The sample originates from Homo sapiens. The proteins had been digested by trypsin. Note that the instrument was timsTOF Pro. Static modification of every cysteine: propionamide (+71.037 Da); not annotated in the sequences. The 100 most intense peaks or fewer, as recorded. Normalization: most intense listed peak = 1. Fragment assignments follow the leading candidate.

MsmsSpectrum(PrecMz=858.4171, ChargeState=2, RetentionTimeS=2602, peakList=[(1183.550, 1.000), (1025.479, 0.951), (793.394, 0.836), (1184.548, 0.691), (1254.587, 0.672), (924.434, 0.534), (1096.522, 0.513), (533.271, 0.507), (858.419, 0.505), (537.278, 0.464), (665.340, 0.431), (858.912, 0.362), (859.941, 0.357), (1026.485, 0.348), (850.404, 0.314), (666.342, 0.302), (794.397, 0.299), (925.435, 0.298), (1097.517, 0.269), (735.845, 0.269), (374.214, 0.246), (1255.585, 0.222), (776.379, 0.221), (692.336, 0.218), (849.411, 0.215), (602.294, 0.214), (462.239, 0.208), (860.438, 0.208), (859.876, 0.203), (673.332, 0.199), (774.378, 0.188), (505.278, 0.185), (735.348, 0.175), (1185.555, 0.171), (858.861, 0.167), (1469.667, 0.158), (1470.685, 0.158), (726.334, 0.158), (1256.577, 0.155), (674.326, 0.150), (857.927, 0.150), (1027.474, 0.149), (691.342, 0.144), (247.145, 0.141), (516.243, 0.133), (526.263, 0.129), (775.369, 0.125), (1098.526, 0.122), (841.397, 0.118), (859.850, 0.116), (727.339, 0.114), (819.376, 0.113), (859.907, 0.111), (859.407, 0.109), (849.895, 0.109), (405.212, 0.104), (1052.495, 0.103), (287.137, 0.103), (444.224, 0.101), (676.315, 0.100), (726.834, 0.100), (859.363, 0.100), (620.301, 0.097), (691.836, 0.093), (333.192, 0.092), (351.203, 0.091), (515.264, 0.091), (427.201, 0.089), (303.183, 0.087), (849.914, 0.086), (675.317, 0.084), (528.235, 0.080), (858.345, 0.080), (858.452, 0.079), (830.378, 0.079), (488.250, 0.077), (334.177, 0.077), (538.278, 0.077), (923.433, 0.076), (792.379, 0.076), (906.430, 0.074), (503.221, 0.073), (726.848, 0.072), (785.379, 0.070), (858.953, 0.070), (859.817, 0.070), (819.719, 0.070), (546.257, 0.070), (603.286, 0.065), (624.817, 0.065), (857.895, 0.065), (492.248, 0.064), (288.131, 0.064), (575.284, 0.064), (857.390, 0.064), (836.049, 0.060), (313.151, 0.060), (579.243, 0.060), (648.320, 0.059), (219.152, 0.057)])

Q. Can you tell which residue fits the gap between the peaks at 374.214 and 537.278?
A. Between the peaks lies a gap of 163.064, matching tyrosine (Y), for which the residue mass is 163.063.

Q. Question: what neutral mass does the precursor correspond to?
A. It comes to 1714.820 Da, via (m/z − 1.00728) × 2.

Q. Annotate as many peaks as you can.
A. 219.152 = a2+, 247.145 = b2+, 287.137 = int(SQA), 303.183 = y2+, 334.177 = b3+, 374.214 = y3+, 444.224 = b4-H2O+, 462.239 = b4+, 505.278 = a5+, 515.264 = b5-H2O+, 516.243 = b5-NH3+, 533.271 = b5+, 537.278 = y4+, 538.278 = y4+ isotope, 602.294 = b6-H2O+, 603.286 = b6-NH3+, 620.301 = b6+, 648.320 = y5-NH3+, 665.340 = y5+, 666.342 = y5+ isotope, 673.332 = b7-H2O+, 674.326 = b7-NH3+, 691.342 = b7+, 726.334 = y13-H2O++, 726.834 = y13-H2O++ isotope, 727.339 = y13-H2O++ 2nd isotope, 735.348 = y13++, 735.845 = y13++ isotope, 774.378 = b8-H2O+, 775.369 = b8-NH3+, 776.379 = y6-NH3+, 792.379 = b8+, 793.394 = y6+, 794.397 = y6+ isotope, 849.411 = precursor-H2O++, 849.895 = precursor-NH3++, 849.914 = precursor-H2O++ isotope, 858.419 = precursor++, 923.433 = b9+, 924.434 = y7+, 925.435 = y7+ isotope, 1025.479 = y8+, 1026.485 = y8+ isotope, 1096.522 = y9+, 1097.517 = y9+ isotope, 1098.526 = y9+ 2nd isotope, 1183.550 = y10+, 1184.548 = y10+ isotope, 1185.555 = y10+ 2nd isotope, 1254.587 = y11+, 1255.585 = y11+ isotope, 1469.667 = y13+

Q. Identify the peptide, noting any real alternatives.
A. {"FVSQASATMQQYAQR": "firm"}

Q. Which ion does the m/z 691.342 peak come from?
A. That's b7+ at m/z 691.342, in other words the first 7 residues (FVSQASA), charge 1+.

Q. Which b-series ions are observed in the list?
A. b2, b3, b4, b5, b6, b7, b8 and b9.

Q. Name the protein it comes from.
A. Oxidation resistance protein 1 (OXR1, Q8N573), residues 571 to 585.